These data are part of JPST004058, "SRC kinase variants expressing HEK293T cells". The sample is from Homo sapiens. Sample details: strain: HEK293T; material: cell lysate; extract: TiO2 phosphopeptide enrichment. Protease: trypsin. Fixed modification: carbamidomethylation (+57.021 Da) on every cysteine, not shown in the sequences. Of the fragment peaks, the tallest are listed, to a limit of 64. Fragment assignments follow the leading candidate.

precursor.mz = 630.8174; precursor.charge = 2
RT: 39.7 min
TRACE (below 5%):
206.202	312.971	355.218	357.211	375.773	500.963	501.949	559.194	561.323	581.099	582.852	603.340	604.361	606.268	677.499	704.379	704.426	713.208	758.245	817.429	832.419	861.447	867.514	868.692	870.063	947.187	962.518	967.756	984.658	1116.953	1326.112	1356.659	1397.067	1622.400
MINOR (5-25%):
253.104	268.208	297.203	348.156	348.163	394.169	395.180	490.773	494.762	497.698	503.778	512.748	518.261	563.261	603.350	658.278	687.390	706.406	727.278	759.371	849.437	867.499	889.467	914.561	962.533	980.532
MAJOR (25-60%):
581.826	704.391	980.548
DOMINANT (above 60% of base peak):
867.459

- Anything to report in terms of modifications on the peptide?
  Yes. On the peptide: phosphorylation on S1.

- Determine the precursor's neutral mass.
  Evaluating 2 × (m/z − 1.00728) gives 1259.620 Da.

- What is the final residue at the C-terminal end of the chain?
  Arginine, i.e. R.

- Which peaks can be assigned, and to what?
  394.169 = b3; 490.773 = y8(2+); 581.826 = p-98(2+); 603.350 = y5; 658.278 = b5; 704.391 = y6; 849.437 = y7-18; 867.459 = y7; 889.467 = b8-98; 962.533 = y8-18; 980.548 = y8

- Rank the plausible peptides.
  S[Phospho]LIYTDTLVR (confidence 0.99)